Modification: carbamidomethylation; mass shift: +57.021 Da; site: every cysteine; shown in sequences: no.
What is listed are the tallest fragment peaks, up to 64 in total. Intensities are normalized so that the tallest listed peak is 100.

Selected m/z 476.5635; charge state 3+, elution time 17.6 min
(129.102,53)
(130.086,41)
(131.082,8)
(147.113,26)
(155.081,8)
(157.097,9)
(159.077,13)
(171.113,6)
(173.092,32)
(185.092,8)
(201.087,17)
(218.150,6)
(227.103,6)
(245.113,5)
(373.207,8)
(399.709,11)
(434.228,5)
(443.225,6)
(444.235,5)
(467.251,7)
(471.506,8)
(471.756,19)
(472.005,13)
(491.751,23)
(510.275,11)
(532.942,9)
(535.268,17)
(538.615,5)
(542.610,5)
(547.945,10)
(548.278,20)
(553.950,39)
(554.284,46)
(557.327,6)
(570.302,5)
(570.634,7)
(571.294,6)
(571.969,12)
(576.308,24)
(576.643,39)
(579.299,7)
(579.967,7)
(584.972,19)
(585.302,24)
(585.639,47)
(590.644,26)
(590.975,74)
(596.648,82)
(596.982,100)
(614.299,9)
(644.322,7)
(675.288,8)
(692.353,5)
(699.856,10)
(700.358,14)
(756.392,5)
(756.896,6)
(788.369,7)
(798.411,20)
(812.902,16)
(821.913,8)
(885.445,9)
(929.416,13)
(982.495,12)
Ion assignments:
y1 147.113
y7 798.411
y7^2 399.709
y8 885.445
y8^2 443.225
y9 982.495
y9^2 491.751
y10^2 535.268
y12^2 614.299
b2 201.087
y1-18 129.102
y1-17 130.086
y2-17 245.113
a2 173.092
Rank 1: AESASPSPERGPDK, probability 0.90
PTMs: none
Formula: C58H94N18O24
Monoisotopic mass: 1426.6688 Da
Precursor error: -0.1 ppm
Intensity explained: 25%
Organism: Trichoplusia ni
Measured neutral mass: 1426.669 Da

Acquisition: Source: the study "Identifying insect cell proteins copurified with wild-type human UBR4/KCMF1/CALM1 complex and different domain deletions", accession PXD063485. The sample comes from Trichoplusia ni. Conditions of this sample: strain: High Five cells; material: purified recombinant human UBR4/KCMF1/CALM1 complex with copurified insect proteins; extract: HisTrap affinity and size-exclusion purification. The digestion used trypsin. Fragmentation by HCD; spectra measured on Orbitrap Exploris 480.